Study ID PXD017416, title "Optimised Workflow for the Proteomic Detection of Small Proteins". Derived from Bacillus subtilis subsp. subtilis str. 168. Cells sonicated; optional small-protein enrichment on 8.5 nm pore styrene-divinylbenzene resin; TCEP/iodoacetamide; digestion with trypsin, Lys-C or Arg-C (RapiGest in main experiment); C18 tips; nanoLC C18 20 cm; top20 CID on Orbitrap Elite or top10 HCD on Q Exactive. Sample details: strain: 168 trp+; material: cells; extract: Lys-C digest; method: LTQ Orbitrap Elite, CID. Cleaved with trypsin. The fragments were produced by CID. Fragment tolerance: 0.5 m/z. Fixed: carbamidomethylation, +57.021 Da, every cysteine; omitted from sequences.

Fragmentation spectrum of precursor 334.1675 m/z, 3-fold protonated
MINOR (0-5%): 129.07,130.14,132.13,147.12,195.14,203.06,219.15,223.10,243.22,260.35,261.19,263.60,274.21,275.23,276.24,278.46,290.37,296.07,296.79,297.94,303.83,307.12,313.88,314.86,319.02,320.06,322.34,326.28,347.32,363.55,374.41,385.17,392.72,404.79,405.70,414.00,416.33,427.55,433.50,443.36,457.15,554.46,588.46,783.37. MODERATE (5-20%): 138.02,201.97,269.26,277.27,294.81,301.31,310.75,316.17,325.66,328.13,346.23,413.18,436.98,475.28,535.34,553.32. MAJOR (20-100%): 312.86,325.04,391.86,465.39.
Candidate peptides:
1. AM(ox)GHIEAGAK [very strong, 99%]
Mods: oxidation on M2
Molecular formula: C41H69N13O14S
Theoretical neutral mass: 999.4808 Da
Intensity explained: 41%
Bond coverage: 7 of 9
Source protein: Glyceraldehyde-3-phosphate dehydrogenase 2 (gapB, O34425)
Location: 106-115
Protein's organism: Bacillus subtilis
Stretches of unproven order: G3-H4, G8-A9
Ion assignments: 138.02 y3++, 147.12 y1+, 219.15 b2+, 263.60 b5++, 275.23 y3+, 294.81 y6++, 328.13 b6++ or y4-H2O+, 346.23 y4+, 391.86 y8++, 413.18 b4+, 414.00 b4+ isotope, 465.39 y9++, 475.28 y5+, 588.46 y6+